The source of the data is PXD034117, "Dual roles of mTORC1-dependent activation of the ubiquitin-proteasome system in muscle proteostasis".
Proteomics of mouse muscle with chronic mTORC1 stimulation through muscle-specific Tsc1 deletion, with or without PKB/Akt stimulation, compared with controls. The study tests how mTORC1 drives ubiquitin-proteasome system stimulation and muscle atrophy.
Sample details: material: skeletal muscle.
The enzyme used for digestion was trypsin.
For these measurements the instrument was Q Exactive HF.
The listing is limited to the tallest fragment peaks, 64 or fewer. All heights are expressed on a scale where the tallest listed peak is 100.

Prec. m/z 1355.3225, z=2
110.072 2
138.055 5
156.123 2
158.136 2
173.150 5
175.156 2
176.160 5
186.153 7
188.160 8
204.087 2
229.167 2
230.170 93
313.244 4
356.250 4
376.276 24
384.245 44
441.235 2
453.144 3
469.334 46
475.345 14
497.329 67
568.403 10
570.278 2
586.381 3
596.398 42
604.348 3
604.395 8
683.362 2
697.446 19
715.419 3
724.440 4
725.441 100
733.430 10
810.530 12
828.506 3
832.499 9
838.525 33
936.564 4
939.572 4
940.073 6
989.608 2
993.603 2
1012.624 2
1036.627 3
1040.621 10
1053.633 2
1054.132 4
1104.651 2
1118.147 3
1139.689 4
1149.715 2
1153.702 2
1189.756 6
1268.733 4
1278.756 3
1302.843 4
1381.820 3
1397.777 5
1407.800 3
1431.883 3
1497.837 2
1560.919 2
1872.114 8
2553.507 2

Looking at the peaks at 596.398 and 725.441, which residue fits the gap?
Measured gap 129.043 versus residue mass 129.043: a match to glutamate (E).

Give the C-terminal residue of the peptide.
Lysine, i.e. K.

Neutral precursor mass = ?
2708.630 Da, from (m/z − 1.00728) × 2.

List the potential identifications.
#1 (+229.16)-PGIVELPTLEELK(+229.16)VEEVK(+229.16) - 0.99

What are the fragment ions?
cleaved tag (230.170) | a2+ (356.250) | y1+ (376.276) | b2+ (384.245) | internal-ELPT (441.235) | a3+ (469.334) | y2+ (475.345) | b3+ (497.329) | a4+ (568.403) | internal-PTLEE (570.278) | y3-H2O+ (586.381) | b4+ (596.398) | internal-PTLEEL (683.362) | a5+ (697.446) | y4-H2O+ (715.419) | b5+ (725.441) | y4+ (733.430) | a6+ (810.530) | y10-H2O++ (828.506) | y5+ (832.499) | b6+ (838.525) | y12++ (936.564) | b13++ (939.572) | b13++ isotope (940.073) | b8+ (1036.627) | b15++ (1053.633) | b15++ isotope (1054.132) | b16++ (1118.147) | b9+ (1149.715) | y6+ (1189.756) | b10+ (1278.756) | y7+ (1302.843) | b11+ (1407.800) | y8+ (1431.883) | y9+ (1560.919) | y12+ (1872.114)

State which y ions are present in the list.
y1, y2, y4, y5, y6, y7, y8, y9 and y12.

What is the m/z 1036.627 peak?
The ion b8+ gives the peak at m/z 1036.627; it corresponds to the first 8 residues (PGIVELPT), charge 1+.

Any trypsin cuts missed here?
1 skipped, after K13.